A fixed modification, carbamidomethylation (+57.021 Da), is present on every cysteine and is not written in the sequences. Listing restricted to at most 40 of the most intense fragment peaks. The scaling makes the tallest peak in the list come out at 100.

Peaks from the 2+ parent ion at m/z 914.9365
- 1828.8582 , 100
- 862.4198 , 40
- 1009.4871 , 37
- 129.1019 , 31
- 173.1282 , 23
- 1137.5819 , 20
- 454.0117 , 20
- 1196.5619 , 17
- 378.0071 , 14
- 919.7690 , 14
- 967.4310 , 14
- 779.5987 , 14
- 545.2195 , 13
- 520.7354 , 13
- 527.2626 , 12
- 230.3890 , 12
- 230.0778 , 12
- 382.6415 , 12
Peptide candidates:
1. SINDDFKFTQGIQCR | good, 90%
Mods: only the fixed ones
Molecular formula: C78H121N23O26S
Intensity explained: 60%
Cleavages seen: 5 of 14
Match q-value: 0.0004
Source protein: T9SS C-terminal target domain-containing protein (SAMN05444388_104392, A0A1M5N246)
Measured neutral mass: 1827.858 Da
Annotated peaks: 862.4198 = y7+, 1009.4871 = y8+, 1137.5819 = y9+, 545.2195 = b5+, 1196.5619 = b10+, 173.1282 = a2+, 1828.8582 = precursor+

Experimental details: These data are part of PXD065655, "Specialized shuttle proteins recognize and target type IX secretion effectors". The sample was prepared from Flavobacterium johnsoniae. Sample details: strain: CJ1827 (streptomycin-resistant derivative of ATCC 17061); material: cell lysate; medium: Casitone Yeast Extract (CYE); extract: anti-GFP co-immunoprecipitation after DSSO cross-linking. Peptides were produced with trypsin as the protease. Mass spectrometer used: Q Exactive Plus. Fragment peaks have been charge-reduced to 1+ wherever their charge could be determined.